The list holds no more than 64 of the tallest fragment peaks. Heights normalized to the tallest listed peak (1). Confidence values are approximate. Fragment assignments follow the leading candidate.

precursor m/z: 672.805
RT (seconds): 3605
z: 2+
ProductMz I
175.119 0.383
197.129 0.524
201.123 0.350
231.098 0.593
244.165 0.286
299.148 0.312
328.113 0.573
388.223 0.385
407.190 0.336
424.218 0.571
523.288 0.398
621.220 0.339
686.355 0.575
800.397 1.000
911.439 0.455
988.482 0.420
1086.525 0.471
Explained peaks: 424.22 (y3 +NYK), 523.29 (y4 +V), 686.36 (y5 +Y), 800.40 (y6 +N), 1086.53 (y9 +SAQ), 407.19 (y3-17), 911.44 (y7-17), 328.11 (b3-18), 231.10 (a2)
Matches:
#1 EESAQNYVNYK (confidence 0.99)
Mods: none; Formula: C58H85N15O22; Theoretical neutral mass: 1343.5994 Da; Bond coverage: 5 of 10; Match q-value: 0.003; Species: Aquifex aeolicus

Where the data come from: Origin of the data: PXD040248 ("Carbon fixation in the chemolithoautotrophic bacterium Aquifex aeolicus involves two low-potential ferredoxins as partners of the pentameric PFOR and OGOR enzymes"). Sample from Aquifex aeolicus. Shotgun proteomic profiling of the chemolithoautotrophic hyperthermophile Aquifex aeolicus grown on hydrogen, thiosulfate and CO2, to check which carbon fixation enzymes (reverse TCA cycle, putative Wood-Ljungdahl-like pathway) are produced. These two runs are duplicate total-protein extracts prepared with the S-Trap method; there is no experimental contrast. Recorded for this sample: strain: VF5; material: cells; medium: SME mineral medium with thiosulfate under H2/CO2; time: late exponential phase; extract: total protein extract (5% SDS), S-Trap digestion. Protein cleavage by trypsin. Precursors were fragmented using HCD; instrument: Q Exactive.